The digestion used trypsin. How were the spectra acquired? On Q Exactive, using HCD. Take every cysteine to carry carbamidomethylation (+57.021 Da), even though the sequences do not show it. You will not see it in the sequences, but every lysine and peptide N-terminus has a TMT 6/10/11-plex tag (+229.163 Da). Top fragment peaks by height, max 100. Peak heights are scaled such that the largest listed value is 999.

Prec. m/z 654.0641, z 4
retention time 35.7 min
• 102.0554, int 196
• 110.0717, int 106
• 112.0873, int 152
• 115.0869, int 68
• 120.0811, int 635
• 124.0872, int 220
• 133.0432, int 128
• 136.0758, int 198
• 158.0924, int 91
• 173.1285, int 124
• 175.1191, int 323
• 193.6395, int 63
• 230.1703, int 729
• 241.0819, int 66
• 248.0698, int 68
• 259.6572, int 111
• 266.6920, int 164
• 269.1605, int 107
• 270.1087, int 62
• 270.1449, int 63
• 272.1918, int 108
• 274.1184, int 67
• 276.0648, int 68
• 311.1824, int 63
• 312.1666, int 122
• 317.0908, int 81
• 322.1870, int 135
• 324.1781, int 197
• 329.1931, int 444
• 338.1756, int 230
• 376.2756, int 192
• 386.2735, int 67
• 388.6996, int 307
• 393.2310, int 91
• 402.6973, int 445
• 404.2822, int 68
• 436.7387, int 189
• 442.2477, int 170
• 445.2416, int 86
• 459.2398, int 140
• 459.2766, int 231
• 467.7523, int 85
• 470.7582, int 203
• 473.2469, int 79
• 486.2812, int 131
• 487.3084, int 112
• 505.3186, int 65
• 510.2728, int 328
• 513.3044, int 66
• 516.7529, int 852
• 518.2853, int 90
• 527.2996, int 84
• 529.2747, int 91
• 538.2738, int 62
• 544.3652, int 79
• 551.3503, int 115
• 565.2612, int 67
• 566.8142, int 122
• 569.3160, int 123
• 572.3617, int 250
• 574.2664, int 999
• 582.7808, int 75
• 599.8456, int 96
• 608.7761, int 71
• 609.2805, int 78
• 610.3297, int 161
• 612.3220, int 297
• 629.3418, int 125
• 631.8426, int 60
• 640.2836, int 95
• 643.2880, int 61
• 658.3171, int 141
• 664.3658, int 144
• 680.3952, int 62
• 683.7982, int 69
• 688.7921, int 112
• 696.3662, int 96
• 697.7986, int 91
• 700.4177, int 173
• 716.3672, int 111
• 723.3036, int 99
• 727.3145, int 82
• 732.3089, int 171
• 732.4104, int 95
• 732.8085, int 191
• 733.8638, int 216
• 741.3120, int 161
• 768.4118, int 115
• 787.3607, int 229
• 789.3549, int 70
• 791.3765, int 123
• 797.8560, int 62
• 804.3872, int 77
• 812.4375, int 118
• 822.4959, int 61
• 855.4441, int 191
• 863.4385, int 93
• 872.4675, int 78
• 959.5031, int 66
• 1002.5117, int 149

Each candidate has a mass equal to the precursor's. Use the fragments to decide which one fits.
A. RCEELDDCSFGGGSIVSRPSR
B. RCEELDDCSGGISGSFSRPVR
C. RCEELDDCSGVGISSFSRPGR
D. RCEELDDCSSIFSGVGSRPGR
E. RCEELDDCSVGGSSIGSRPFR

Option D. Match counts for b and y ions: 13 for A, 13 for B, 14 for C, 21 for D and 14 for E.

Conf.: near certain, 99%
Labelled peaks: 102.0554 [E immonium]; 112.0873 [R-NH3 immonium]; 120.0811 [F immonium]; 133.0432 [C(cam) immonium]; 158.0924 [y1-NH3]; 175.1191 [y1]; 193.6395 [b1^2+]; 230.1703 [intact tag]; 248.0698 [CS internal]; 276.0648 [DC internal]; 311.1824 [y3-H2O]; 312.1666 [y3-NH3]; 329.1931 [y3]; 338.1756 [b3^2+]; 386.2735 [b1]; 402.6973 [b4^2+]; 436.7387 [y9^2+]; 459.2398 [b5^2+]; 510.2728 [y10^2+]; 516.7529 [b6^2+]; 529.2747 [b2-NH3]; 565.2612 [b7-H2O^2+]; 566.8142 [y11^2+]; 574.2664 [b7^2+]; 610.3297 [y12^2+]; 612.3220 [y6-NH3]; 629.3418 [y6]; 658.3171 [b3-NH3]; 688.7921 [b9-H2O^2+]; 697.7986 [b9^2+]; 732.3089 [b10-H2O^2+]; 732.8085 [b10-H2O^2+ isotope]; 733.8638 [y14^2+]; 741.3120 [b10^2+]; 768.4118 [y8-NH3]; 787.3607 [b4-NH3]; 791.3765 [y15^2+]; 797.8560 [b11^2+]; 804.3872 [b4]; 855.4441 [y9-NH3]; 872.4675 [y9]; 1002.5117 [y10-NH3]